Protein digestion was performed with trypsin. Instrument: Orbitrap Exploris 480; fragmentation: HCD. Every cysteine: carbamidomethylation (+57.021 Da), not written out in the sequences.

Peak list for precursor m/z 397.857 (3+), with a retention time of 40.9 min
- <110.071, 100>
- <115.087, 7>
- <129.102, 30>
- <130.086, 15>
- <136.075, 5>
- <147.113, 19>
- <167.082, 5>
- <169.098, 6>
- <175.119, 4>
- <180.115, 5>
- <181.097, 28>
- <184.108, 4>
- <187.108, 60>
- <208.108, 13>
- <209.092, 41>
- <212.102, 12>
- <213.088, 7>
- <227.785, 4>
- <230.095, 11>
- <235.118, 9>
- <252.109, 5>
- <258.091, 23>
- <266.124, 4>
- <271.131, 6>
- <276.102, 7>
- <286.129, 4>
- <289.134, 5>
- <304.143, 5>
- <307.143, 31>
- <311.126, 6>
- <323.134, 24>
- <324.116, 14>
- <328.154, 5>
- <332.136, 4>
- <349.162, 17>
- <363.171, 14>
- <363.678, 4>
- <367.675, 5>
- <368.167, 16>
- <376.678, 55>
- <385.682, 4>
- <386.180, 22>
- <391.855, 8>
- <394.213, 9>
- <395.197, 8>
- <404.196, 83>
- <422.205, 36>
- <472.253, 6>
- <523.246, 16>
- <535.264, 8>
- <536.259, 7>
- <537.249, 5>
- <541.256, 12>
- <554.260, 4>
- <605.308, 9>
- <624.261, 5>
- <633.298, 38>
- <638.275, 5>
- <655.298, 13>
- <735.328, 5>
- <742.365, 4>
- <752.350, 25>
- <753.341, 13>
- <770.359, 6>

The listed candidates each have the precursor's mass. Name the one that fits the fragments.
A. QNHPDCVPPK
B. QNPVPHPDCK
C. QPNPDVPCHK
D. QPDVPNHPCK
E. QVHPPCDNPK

The answer is D, QPDVPNHPCK.

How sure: 0.99
Fragment assignments:
imm(H) 110.071
y1-H2O 129.102
y1-NH3 130.086
y1 147.113
internal PN-CO 184.108
b2-H2O 208.108
b2-NH3 209.092
internal PN 212.102
internal PD 213.088
internal PC-CO 230.095
internal HP 235.118
internal NH 252.109
internal PC 258.091
y4++ 271.131
y2-H2O 289.134
y2 307.143
b3-H2O 323.134
b3-NH3 324.116
y5++ 328.154
internal PNH 349.162
y6-NH3++ 368.167
y6++ 376.678
b7-H2O++ 385.682
parent-H2O+++ 391.855
y3 404.196
b4-H2O 422.205
y9-H2O++ 523.246
y4 541.256
b6-H2O 633.298
y5-NH3 638.275
y5 655.298
y6-NH3 735.328
y6 752.350
b7-H2O 770.359